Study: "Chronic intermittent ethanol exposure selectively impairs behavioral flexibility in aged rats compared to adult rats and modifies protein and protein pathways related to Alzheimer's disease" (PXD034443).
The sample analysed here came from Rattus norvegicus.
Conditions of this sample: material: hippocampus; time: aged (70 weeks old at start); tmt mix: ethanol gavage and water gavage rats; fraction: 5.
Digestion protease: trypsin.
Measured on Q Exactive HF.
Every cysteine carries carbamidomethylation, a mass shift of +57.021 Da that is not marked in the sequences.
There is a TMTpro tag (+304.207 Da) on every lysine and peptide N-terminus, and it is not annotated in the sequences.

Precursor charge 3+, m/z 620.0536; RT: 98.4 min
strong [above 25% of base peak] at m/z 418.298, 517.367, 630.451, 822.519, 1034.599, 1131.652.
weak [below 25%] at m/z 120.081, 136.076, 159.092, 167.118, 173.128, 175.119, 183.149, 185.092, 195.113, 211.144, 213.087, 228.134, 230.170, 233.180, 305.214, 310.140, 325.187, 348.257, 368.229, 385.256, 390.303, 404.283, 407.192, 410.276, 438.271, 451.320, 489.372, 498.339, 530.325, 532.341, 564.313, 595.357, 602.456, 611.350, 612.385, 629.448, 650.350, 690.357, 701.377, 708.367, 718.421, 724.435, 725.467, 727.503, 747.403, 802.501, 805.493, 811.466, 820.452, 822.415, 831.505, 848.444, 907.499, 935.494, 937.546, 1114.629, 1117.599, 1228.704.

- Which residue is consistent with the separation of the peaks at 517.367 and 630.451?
  The two peaks differ by 113.084; this matches leucine or isoleucine (L/I), residue mass 113.084.

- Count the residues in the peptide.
  The peptide has 14 residues.

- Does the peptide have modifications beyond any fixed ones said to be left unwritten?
  The answer is no.

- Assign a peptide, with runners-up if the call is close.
  - LVLPPPDPLNLPLR (confident)

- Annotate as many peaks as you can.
  167.118 is internal PP-28; 175.119 is y1; 183.149 is internal LP-28; 185.092 is internal PD-28; 195.113 is internal PP; 211.144 is internal LP; 213.087 is internal PD; 228.134 is internal LN; 305.214 is intact tag; 310.140 is internal PPD; 325.187 is internal PLN; 368.229 is y3-17; 385.256 is y3; 390.303 is a1; 407.192 is internal PPPD; 418.298 is b1; 438.271 is internal PLNL; 489.372 is a2; 498.339 is y4; 517.367 is b2; 595.357 is y5-17; 602.456 is a3; 612.385 is y5; 630.451 is b3; 650.350 is internal PDPLNL; 725.467 is y6; 727.503 is b4; 805.493 is y7-17; 822.519 is y7; 937.546 is y8; 1034.599 is y9; 1114.629 is y10-17; 1131.652 is y10; 1228.704 is y11

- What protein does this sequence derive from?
  SKI2 subunit of superkiller complex (Skic2, A0ABK0KVJ4), residues 7 to 20.

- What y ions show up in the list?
  y1, y3, y4, y5, y6, y7, y8, y9, y10 and y11.